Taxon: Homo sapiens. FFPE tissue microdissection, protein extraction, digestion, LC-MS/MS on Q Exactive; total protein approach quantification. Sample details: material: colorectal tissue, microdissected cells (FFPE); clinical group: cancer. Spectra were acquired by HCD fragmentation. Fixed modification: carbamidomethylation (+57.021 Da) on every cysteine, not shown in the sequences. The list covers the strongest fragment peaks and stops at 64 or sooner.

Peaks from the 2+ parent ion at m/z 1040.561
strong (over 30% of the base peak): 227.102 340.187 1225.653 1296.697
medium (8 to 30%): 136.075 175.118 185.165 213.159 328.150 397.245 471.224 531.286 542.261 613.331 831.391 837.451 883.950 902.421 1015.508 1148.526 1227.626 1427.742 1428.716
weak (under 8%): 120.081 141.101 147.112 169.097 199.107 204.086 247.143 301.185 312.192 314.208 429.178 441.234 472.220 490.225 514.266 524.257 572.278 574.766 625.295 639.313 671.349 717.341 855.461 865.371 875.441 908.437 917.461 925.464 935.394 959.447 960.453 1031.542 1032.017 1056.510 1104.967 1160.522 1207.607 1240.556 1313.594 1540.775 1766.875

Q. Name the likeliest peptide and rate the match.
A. VLTPEIMAPILANADVQER (almost certain)

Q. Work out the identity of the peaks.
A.
int. AP-CO 141.101
int. AP 169.097
y1 175.118
a2 185.165
int. TP 199.107
b2 213.159
int. PE 227.102
int. LTP 312.192
b3 314.208
int. TPE 328.150
int. PEI 340.187
int. LTPE 441.234
int. PEIM 471.224
y4-NH3 514.266
y4 531.286
int. PEIMA 542.261
y11^2 613.331
int. PEIMAP 639.313
y6 717.341
y7 831.391
b8-H2O 837.451
b8 855.461
y16-NH3^2 875.441
y16^2 883.950
y8 902.421
y17-H2O^2 925.464
y9 1015.508
prec-H2O^2 1031.542
y11 1225.653
y12 1296.697
y13 1427.742
y16 1766.875